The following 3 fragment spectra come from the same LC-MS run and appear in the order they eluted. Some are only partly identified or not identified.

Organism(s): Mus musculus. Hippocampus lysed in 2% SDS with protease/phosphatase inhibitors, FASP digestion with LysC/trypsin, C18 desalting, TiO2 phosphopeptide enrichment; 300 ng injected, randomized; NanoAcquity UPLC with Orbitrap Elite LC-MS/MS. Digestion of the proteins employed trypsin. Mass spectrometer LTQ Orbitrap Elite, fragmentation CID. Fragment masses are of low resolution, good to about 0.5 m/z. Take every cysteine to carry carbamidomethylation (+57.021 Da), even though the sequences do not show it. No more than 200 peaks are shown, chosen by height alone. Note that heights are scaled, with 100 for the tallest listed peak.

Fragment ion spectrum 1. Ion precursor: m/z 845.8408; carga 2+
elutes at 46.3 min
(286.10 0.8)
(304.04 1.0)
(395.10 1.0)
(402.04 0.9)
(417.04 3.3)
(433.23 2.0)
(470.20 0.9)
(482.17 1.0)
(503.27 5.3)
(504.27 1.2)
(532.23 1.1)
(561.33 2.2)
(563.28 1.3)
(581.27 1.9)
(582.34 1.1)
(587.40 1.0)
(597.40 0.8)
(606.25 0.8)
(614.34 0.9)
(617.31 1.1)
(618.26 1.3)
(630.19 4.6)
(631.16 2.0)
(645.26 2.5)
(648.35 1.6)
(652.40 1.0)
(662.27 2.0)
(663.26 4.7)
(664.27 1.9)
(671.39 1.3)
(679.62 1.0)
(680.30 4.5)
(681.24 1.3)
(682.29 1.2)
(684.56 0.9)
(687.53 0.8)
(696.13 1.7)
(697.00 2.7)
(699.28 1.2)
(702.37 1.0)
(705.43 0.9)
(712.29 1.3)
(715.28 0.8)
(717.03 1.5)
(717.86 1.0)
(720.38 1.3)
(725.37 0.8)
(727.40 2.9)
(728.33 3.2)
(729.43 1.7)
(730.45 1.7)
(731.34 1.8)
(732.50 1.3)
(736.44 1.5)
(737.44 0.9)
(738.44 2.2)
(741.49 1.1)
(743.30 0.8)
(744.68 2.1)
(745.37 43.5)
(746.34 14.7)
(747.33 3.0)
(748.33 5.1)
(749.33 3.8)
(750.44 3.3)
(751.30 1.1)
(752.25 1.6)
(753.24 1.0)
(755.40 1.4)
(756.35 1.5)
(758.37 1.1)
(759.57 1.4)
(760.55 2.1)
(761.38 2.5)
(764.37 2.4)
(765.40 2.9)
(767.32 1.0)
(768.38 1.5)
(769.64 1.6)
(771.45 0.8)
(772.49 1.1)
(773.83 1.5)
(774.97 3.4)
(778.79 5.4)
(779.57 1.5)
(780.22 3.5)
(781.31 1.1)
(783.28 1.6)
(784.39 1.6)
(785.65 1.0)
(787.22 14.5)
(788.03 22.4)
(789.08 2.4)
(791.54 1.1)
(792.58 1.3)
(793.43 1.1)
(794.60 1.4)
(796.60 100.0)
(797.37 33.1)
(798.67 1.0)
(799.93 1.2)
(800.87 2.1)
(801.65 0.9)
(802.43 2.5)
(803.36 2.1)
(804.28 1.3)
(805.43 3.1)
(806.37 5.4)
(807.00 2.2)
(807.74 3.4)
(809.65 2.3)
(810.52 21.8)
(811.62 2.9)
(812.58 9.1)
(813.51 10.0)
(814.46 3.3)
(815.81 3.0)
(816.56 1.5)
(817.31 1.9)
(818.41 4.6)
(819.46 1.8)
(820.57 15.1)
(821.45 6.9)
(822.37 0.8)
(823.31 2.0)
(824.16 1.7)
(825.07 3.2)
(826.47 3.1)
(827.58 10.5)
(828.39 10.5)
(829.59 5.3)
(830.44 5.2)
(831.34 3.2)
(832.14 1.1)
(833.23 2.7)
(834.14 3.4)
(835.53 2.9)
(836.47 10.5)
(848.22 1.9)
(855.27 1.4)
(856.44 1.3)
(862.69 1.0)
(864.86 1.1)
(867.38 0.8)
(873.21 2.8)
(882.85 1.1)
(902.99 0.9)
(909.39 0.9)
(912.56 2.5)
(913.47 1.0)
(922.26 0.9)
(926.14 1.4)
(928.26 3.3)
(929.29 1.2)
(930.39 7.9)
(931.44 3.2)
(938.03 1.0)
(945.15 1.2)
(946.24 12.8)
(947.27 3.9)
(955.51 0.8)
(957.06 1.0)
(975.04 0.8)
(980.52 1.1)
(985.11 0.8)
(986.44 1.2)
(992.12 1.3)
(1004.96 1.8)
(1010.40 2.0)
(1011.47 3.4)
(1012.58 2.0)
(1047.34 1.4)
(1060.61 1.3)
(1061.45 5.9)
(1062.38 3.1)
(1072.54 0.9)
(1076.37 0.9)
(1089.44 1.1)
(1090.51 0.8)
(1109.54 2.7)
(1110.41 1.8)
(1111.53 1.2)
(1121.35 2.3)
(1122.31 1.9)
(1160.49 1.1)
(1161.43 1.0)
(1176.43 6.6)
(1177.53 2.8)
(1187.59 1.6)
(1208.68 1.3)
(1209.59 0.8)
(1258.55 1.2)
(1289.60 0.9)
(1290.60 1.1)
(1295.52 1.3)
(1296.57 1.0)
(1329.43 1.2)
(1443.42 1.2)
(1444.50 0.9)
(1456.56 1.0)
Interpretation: S(+79.97)M(+15.99)SLDMGQPSQANTK, tentative, 55%; alternatively SM(+15.99)S(+79.97)LDMGQPSQANTK, tentative, 45%
Localization is not certain.
Identified fragments, taking the likeliest candidate: b3-H3PO4+ 304.04; b4-H3PO4+ 417.04; y5+ 561.33; y12++ 645.26; b6-H3PO4+ 663.26; b6-H3PO4+ iso1 664.27; y7-H2O+ 727.40; y7-NH3+ 728.33; y7-NH3+ iso1 729.43; y7+ 745.37; y7+ iso1 746.34; p-H3PO4++ 796.60; p-H2O++ 836.47; b8-H2O+ 928.26; b8-H2O+ iso1 929.29; y9+ 930.39; y9+ iso1 931.44; b8+ 946.24; b8+ iso1 947.27; y10+ 1061.45; y10+ iso1 1062.38; y11+ 1176.43; y11+ iso1 1177.53

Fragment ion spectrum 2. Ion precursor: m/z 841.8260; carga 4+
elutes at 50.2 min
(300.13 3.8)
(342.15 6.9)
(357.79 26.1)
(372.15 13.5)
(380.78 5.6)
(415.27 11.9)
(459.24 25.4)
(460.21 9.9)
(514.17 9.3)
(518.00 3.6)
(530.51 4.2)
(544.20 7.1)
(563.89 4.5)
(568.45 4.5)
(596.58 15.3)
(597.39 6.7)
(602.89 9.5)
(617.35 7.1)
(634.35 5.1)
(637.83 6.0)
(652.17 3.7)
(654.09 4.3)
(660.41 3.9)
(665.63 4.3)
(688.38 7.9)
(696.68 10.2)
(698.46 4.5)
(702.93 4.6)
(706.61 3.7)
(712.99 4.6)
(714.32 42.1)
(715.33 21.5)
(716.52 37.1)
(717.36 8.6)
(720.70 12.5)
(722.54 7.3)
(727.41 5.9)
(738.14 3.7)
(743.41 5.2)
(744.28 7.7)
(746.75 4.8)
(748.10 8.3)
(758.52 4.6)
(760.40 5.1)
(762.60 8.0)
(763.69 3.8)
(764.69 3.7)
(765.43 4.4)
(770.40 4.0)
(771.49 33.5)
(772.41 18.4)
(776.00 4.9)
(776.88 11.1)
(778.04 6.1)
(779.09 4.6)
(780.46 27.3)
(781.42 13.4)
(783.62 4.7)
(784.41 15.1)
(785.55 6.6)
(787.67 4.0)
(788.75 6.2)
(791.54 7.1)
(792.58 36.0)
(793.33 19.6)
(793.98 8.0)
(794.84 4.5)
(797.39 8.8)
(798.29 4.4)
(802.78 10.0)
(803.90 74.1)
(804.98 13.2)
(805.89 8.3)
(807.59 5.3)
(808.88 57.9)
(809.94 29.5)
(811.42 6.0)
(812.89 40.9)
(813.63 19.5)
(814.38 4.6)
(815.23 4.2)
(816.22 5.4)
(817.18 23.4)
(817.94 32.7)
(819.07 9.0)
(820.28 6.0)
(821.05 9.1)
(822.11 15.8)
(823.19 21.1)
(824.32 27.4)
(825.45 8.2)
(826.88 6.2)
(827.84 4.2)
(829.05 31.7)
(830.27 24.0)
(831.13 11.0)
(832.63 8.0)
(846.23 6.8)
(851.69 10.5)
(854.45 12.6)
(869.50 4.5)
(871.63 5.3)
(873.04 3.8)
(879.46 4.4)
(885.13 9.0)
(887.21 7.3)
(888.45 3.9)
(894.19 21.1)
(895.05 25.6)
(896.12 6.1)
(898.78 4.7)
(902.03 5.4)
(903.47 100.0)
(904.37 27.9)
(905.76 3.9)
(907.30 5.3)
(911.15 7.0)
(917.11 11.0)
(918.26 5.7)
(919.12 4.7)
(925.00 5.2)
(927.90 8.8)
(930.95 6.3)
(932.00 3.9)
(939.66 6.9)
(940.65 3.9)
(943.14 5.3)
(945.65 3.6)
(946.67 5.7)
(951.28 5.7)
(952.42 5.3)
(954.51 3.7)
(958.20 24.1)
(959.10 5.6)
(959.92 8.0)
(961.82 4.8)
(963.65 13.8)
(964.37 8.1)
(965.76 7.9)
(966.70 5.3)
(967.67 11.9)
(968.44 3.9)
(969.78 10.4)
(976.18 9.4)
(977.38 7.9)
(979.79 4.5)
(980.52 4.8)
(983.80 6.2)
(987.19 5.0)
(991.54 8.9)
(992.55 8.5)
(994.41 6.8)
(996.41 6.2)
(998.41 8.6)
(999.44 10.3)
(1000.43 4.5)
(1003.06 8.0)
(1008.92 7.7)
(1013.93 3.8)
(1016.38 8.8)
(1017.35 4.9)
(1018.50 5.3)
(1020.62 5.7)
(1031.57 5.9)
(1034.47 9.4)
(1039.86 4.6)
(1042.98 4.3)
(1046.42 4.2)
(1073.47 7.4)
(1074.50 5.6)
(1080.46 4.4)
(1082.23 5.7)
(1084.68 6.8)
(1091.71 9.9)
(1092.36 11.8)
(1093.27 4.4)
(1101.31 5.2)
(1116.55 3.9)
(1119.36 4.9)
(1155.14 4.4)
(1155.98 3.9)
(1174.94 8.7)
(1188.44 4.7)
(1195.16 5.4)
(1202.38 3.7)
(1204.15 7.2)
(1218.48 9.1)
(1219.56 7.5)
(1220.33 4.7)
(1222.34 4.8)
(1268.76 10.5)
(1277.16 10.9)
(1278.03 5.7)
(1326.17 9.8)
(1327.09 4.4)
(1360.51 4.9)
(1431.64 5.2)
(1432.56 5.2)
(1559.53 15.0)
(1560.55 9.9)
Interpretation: ELVGDTGSQEGDNEQPS(+79.97)GS(+79.97)ETEEDPSASPQK, fair, 80%; alternatively ELVGDTGSQEGDNEQPS(+79.97)GSET(+79.97)EEDPSASPQK, speculative, 10%; alternatively ELVGDTGSQEGDNEQPSGS(+79.97)ET(+79.97)EEDPSASPQK, speculative, 5%
Localization is not certain.
Identified fragments, taking the likeliest candidate: b3+ 342.15; y7++ 357.79; y3+ 372.15; y8++ 415.27; y4+ 459.24; y4+ iso1 460.21; b5+ 514.17; y6+ 617.35; y7+ 714.32; y7+ iso1 715.33; b14++ 716.52; b15-H2O++ or y14++ 771.49; b15++ 780.46; b16++ or y8+ 829.05; y16-H3PO4++ or y15++ 854.45; b9+ 887.21; y16++ 903.47; y9+ 958.20; y9+ iso1 959.10; y17++ 967.67; b10-H2O+ 998.41; b10+ 1016.38; b10+ iso1 1017.35; b11+ 1073.47; b11+ iso1 1074.50; y21++ 1174.94; b24-H3PO4++ 1277.16; b15+ 1559.53

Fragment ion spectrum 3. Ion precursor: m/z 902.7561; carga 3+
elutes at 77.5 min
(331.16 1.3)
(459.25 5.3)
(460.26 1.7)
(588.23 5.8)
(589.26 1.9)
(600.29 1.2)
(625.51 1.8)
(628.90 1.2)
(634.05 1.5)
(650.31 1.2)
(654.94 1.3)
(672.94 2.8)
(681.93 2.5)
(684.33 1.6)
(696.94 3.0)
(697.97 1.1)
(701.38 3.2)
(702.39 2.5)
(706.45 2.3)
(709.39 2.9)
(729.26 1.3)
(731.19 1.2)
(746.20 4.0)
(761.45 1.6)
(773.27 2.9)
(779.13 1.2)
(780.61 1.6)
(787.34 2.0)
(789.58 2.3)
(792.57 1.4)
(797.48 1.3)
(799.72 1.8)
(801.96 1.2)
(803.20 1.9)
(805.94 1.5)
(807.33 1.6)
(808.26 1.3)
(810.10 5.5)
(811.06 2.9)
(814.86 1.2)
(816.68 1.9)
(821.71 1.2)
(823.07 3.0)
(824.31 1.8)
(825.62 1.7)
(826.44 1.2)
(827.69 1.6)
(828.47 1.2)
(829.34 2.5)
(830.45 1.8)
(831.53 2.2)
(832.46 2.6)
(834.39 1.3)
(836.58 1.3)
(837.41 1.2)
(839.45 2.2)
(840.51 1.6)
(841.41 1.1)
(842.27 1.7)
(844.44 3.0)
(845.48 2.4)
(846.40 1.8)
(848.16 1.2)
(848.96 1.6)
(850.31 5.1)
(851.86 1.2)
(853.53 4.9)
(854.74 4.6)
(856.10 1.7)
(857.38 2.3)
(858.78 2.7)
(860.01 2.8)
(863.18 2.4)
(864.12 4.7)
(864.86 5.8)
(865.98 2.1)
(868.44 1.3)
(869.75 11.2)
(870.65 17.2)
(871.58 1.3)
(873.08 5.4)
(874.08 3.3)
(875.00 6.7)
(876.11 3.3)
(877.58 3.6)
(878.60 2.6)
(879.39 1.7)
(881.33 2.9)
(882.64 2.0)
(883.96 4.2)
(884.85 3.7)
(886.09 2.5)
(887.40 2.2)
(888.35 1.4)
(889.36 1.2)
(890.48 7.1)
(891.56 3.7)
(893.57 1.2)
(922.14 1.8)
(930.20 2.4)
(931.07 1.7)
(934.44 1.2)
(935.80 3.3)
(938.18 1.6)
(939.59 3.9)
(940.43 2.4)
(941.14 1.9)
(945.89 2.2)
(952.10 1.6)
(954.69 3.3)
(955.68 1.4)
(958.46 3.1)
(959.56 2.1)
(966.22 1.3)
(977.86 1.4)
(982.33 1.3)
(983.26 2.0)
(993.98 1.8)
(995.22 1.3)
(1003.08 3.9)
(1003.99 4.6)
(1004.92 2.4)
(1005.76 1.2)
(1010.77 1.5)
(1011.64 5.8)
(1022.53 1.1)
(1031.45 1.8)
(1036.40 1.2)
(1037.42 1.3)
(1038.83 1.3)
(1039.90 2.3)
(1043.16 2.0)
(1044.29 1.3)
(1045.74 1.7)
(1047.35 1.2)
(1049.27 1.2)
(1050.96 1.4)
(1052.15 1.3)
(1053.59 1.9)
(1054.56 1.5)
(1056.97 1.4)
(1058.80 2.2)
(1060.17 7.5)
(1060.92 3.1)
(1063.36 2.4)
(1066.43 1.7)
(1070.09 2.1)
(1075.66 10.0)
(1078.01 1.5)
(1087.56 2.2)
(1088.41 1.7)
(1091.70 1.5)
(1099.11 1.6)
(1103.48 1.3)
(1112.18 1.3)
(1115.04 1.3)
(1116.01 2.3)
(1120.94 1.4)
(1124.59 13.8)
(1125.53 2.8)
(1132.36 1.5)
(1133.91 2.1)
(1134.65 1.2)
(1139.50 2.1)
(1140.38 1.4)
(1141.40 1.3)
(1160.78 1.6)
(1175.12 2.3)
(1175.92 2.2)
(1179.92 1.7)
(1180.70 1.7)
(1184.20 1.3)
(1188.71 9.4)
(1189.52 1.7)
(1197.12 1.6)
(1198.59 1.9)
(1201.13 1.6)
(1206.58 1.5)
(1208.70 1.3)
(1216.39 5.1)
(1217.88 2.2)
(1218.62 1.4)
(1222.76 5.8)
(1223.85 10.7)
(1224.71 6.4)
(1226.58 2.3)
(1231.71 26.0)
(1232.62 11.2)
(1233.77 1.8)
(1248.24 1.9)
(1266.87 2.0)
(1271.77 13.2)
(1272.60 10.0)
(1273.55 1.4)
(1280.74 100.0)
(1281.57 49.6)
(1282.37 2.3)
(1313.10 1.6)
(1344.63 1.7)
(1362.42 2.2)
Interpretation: RVPS(+79.97)PVSSEDDLQEEEQLEQAIK, tentative, 60%; alternatively RVPSPVS(+79.97)SEDDLQEEEQLEQAIK, speculative, 20%; alternatively RVPSPVSS(+79.97)EDDLQEEEQLEQAIK, speculative, 15%
Localization is not certain.
Identified fragments, taking the likeliest candidate: y4+ 459.25; y4+ iso1 460.26; y5+ 588.23; y5+ iso1 589.26; b13-H3PO4++ 696.94; y6+ 701.38; y7+ 829.34; y8+ 958.46; y8+ iso1 959.56; b19-H3PO4++ 1075.66; y9+ 1087.56; y9+ iso1 1088.41; b19++ 1124.59; b20-H3PO4++ 1139.50; b21-H3PO4++ 1175.12; b20++ 1188.71; b21++ 1223.85; b22-H3PO4++ 1231.71; b22-H2O++ 1271.77; b22++ 1280.74; b12+ 1362.42